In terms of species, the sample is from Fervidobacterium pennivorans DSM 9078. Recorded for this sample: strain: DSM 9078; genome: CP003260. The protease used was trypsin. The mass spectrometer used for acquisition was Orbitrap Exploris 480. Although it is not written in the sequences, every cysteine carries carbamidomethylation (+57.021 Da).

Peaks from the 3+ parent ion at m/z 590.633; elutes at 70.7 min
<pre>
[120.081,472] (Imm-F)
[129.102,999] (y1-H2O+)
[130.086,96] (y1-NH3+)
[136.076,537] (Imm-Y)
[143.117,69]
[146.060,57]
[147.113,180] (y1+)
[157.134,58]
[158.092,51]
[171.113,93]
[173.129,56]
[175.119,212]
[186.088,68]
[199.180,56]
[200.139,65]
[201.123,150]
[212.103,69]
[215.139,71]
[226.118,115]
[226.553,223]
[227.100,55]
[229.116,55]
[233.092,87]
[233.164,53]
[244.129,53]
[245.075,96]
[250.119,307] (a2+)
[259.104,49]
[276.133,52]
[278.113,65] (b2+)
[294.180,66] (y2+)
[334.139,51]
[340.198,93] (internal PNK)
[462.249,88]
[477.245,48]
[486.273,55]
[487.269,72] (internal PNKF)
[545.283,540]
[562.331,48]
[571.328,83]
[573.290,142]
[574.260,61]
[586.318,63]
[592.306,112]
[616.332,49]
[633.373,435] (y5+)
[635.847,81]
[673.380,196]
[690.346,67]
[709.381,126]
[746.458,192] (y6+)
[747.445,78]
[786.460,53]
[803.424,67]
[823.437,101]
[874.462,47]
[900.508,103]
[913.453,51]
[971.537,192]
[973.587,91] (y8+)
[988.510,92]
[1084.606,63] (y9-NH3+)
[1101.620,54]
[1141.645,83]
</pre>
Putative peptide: NYDEFQNILPNKFK
P(correct): 99%
PTMs: none | Intensity explained: 44% | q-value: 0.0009 | Specificity: one end was not made by the enzyme